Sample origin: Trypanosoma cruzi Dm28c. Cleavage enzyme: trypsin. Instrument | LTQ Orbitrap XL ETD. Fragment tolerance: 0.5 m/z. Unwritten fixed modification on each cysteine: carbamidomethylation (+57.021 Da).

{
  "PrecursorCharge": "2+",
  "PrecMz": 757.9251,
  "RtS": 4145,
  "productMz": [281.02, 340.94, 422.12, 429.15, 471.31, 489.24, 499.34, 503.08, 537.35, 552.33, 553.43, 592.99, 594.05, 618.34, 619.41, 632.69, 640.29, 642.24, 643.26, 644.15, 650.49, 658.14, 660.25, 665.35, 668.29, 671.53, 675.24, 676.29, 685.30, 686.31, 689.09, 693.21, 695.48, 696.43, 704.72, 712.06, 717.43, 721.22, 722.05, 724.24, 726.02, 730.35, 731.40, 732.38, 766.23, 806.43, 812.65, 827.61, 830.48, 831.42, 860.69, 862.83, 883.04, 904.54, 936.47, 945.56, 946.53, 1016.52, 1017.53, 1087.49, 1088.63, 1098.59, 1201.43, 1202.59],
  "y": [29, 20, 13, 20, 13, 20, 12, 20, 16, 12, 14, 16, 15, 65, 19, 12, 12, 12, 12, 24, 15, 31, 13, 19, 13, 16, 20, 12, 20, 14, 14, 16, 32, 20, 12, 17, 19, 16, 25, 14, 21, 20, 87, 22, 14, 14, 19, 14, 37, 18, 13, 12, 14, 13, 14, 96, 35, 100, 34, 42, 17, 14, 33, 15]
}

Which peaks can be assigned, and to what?
  489.24 y4+
  618.34 y5+ +E
  731.40 y6+ +I
  830.48 y7+ +V
  945.56 y8+ +D
  1016.52 y9+ +A
  1087.49 y10+ +A
  1201.43 y11+ +N
  658.14 y12++ +L
  499.34 b5+
  685.30 b7+ +AD
  552.33 b6-H2O+
  668.29 b7-NH3+
  471.31 a5+ or y4-H2O+
  619.41 y5+ iso1
  732.38 y6+ iso1
  831.42 y7+ iso1
  946.53 y8+ iso1
  1017.53 y9+ iso1
  1088.63 y10+ iso1
  1202.59 y11+ iso1

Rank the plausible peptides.
  LSLNAADVIEQLTK [0.99]